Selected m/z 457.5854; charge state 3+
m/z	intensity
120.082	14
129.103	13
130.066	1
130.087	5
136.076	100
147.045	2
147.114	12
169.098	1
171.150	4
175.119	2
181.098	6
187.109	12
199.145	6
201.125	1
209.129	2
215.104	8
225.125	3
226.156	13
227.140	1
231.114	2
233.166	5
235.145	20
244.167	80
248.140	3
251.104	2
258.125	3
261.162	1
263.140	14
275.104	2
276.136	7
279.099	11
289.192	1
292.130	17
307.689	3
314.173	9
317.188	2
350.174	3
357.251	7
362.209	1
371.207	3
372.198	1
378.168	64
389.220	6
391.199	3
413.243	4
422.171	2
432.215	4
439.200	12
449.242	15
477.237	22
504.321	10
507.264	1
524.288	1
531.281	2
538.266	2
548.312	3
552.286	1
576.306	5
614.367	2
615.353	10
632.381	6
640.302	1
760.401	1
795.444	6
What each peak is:
mz,ion
136.08,imm. Y
244.17,y2
378.17,b3
477.24,b4
235.15,a2
292.13,internal YQ
449.24,a4
120.08,imm. F
263.14,b2
226.16,y2-H2O
129.10,y1-H2O
187.11,internal DV-CO
439.20,internal YQF
147.11,y1
279.10,internal YD
504.32,y4
615.35,y5-NH3
314.17,internal DVV
215.10,internal DV
276.14,internal QF
357.25,y3
632.38,y5
199.15,internal VV
795.44,y6
389.22,internal QFI
576.31,b5
130.09,y1-NH3
233.17,internal FI-CO
171.15,internal VV-CO
350.17,a3
548.31,a5
248.14,internal QF-CO
391.20,internal VYQ
251.10,internal YD-CO
538.27,internal VYQF
362.21,internal VVY
552.29,internal YQFI
227.14,y2-NH3
261.16,internal FI
Rank 1: VYDVVYQFIPK
Confidence: confident
Calculated monoisotopic mass: 1369.7282 Da | Precursor mass error: +4.5 ppm | Explained intensity: 91% | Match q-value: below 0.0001 | Observed mass: 1369.734 Da

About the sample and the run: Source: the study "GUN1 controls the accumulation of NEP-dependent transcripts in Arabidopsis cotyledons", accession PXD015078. The biological material was derived from Arabidopsis thaliana. Sample conditions: strain: Col-0; genotype: wild type; material: seedlings (cotyledons); treatment: lincomycin; time: 6 days after sowing; extract: soluble protein fraction. For digestion, trypsin was used. The mass spectrometer was Q Exactive.